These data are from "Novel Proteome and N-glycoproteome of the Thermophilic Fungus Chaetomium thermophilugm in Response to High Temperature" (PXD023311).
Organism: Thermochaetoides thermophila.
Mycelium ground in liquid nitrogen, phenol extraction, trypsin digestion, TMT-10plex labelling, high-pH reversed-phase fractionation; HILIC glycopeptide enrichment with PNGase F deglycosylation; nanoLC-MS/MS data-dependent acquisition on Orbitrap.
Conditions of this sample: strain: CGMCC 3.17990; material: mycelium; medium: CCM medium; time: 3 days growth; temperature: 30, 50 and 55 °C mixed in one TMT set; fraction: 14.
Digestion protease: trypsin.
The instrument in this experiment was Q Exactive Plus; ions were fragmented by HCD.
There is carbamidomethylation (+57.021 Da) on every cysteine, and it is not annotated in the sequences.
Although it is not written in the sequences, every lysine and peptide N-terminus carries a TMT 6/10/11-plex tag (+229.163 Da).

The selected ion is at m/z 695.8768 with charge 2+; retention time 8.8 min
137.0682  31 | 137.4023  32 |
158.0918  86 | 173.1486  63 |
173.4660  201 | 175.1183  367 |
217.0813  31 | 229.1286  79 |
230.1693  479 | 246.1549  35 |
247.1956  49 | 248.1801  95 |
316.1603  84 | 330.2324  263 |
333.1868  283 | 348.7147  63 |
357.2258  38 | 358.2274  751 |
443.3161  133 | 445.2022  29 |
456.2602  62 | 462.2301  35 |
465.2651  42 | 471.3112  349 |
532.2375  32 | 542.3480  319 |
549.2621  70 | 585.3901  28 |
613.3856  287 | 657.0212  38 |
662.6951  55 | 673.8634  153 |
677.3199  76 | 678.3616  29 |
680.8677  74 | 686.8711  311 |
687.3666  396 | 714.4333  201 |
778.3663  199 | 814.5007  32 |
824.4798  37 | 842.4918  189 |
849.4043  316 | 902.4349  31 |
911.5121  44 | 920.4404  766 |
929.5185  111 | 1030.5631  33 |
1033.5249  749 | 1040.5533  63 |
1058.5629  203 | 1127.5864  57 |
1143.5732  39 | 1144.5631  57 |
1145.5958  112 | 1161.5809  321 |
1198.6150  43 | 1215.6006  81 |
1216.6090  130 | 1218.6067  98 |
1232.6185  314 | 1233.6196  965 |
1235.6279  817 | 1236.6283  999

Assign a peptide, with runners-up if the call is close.
QIAATQSESAR (prob. 0.99)

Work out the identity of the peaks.
y(1)-NH3 at 158.0918, y(1) at 175.1183, internal SE at 217.0813, y(2)-NH3 at 229.1286, tag ion at 230.1693, y(2) at 246.1549, y(3)-NH3 at 316.1603, a(1) at 330.2324, y(3) at 333.1868, b(1) at 358.2274, a(2) at 443.3161, y(4)-NH3 at 445.2022, y(4) at 462.2301, b(2) at 471.3112, y(5)-NH3 at 532.2375, b(3) at 542.3480, y(5) at 549.2621, a(4) at 585.3901, b(4) at 613.3856, y(6) at 677.3199, precursor-H2O^2+ at 686.8711, precursor-NH3^2+ at 687.3666, b(5) at 714.4333, y(7) at 778.3663, a(6) at 814.5007, b(6)-H2O at 824.4798, b(6) at 842.4918, y(8) at 849.4043, y(9)-H2O at 902.4349, b(7)-H2O at 911.5121, y(9) at 920.4404, b(7) at 929.5185, a(8) at 1030.5631, y(10) at 1033.5249, b(8)-H2O at 1040.5533, b(8) at 1058.5629, b(9)-H2O at 1127.5864, b(9) at 1145.5958, b(10)-H2O at 1198.6150

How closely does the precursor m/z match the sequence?
Error -1.8 ppm vs. calculated m/z 695.8780.